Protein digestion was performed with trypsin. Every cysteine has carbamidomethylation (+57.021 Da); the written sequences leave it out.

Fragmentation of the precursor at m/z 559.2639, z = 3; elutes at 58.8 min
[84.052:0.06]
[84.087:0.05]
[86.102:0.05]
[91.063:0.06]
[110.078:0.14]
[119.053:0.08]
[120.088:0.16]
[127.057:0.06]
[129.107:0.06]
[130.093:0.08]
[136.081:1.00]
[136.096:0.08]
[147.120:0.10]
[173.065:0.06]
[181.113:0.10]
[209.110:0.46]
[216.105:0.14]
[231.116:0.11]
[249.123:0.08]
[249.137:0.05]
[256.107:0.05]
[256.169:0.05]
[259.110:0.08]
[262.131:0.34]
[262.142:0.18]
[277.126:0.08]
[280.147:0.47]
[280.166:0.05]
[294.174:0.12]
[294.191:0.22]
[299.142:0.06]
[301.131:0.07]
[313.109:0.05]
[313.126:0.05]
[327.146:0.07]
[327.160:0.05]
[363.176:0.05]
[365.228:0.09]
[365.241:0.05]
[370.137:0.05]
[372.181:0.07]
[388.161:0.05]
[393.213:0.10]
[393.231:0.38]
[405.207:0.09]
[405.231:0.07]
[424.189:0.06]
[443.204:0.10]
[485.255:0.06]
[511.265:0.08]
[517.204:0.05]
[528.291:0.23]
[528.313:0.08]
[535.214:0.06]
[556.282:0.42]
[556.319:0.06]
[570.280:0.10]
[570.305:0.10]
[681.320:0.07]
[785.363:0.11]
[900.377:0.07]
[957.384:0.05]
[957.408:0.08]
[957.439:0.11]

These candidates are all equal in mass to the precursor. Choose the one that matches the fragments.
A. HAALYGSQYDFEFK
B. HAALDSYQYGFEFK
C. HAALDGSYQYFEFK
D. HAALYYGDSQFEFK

D, HAALYYGDSQFEFK.

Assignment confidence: almost certain, 99%
Peak labels: a2 = 181.113; b2 = 209.110; b3-18 = 262.131; y4-17^2 = 277.126; b3 = 280.147; y2 = 294.174; a4 = 365.228; b4 = 393.231; y3-18 = 405.207; int. FEF = 424.189; a5 = 528.291; b5 = 556.282; y4 = 570.280; y5-17 = 681.320; y6 = 785.363; y7 = 900.377; y8 = 957.439